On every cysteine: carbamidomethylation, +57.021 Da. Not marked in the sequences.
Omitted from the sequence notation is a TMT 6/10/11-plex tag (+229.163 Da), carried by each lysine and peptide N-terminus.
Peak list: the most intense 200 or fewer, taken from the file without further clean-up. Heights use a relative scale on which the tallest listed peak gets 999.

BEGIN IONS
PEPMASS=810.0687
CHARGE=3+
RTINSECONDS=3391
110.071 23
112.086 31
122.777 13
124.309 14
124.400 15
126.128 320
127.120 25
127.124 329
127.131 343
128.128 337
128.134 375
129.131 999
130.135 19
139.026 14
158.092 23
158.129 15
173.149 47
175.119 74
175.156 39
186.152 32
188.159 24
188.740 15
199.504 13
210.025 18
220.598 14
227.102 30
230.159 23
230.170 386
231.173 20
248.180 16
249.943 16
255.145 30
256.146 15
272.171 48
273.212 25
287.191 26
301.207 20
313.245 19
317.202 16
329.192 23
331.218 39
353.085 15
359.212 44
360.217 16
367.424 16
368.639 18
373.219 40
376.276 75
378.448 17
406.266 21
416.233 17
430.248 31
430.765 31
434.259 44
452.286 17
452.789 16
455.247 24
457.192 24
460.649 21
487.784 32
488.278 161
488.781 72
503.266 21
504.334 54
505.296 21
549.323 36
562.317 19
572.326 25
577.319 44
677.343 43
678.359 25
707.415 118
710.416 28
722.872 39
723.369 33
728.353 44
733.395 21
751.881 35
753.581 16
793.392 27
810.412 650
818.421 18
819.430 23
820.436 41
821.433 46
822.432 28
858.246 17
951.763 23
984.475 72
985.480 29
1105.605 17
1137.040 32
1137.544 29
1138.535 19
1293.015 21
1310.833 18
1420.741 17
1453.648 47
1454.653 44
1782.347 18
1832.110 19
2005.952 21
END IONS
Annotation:
* 112.086 = Imm-R-17
* 126.128 = reporter ion
* 127.120 = reporter ion
* 127.124 = reporter ion
* 127.131 = reporter ion
* 128.128 = reporter ion
* 128.134 = reporter ion
* 129.131 = reporter ion
* 130.135 = reporter ion
* 158.092 = y1-17
* 175.119 = y1
* 230.170 = cleaved tag
* 231.173 = cleaved tag 13C
* 255.145 = y2-17
* 272.171 = y2
* 331.218 = a1
* 359.212 = b1
* 360.217 = b1 13C
* 373.219 = y3
* 416.233 = b2
* 430.765 = b4^2
* 457.192 = internal-PEET
* 488.278 = b5^2
* 488.781 = b5^2 13C
* 503.266 = b3
* 572.326 = b7^2
* 722.872 = b10^2
* 723.369 = b10^2 13C
* 728.353 = y6
* 984.475 = y9
* 985.480 = y9 13C
* 1453.648 = y14
* 1454.653 = y14 13C
Proposed peptide: Q(deam)GSKDPAEGDGAQPEETPR
Est. probability: 99%
Also possible: none
PTMs: deamidation on Q1; Calculated mass: 2427.1920 Da; Intensity explained: 63%; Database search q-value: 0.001; Protein: Neutral alpha-glucosidase AB (GANAB, Q14697); Measured neutral mass: 2427.184 Da; Stretches of unproven order: P6-A7, E8-D10, G11-Q13, P14-E16

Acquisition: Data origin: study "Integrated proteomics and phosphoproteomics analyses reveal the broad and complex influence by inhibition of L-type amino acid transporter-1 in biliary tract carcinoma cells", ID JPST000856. Sample from Homo sapiens. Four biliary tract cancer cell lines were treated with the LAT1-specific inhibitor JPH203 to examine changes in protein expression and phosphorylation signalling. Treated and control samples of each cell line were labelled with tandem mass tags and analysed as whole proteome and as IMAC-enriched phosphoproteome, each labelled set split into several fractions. The sample: strain: HuCCT1; material: biliary tract cancer cells; extract: whole proteome. Digest: trypsin. Measurements were performed with Q Exactive as the instrument.